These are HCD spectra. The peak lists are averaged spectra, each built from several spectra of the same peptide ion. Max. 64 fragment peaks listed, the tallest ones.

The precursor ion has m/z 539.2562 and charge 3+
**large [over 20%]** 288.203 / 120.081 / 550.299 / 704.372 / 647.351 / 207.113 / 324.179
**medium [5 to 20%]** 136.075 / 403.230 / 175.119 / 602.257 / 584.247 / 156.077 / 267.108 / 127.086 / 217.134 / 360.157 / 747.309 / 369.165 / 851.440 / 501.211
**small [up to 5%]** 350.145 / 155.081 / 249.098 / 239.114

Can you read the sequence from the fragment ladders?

The precursor, m/z 539.2562 with charge state 3+, has neutral mass 1614.747 Da.

From the C-terminus, the y series, with water plus one proton (19.018) as its origin:
y1 175.119: +156.101 = R
y2 288.203: +113.084 = L/I
y3 403.230: +115.027 = D
y4 550.299: +147.069 = F
y5 647.351: +97.052 = P
y6 704.372: +57.021 = G
y7 851.440: +147.068 = F
Last y -> MH+ (whole peptide): 764.31 = an unread stretch

Beginning at a proton (1.007), read the b ions from the N-terminus:
b? 501.211: +500.204 = an unread stretch
b? 602.257: +101.046 = T

b 602.257 plus y 851.440 differs from the neutral mass plus two protons by 163.06 = Y

Partial sequence: <500.204>TYFGPFDLR. L is written for L/I.

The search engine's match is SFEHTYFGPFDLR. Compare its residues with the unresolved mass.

500.204 Da is SFEH, whose residues add up to 500.202.
Peptide mass: 1614.747 Da (calculated).

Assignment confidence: 99%
Interpreted peaks:
ion	m/z
y1	175.119
y2	288.203
y3	403.230
y4	550.299
y5	647.351
y5^2	324.179
y6	704.372
y7	851.440
b4	501.211
b5	602.257
b5-H2O	584.247
b6-H2O	747.309
a2	207.113
int GP-CO	127.086
int GP	155.081
int HT	239.114
int EH-H2O	249.098
int EH	267.108
int PFD	360.157
immonium F	120.081
immonium Y	136.075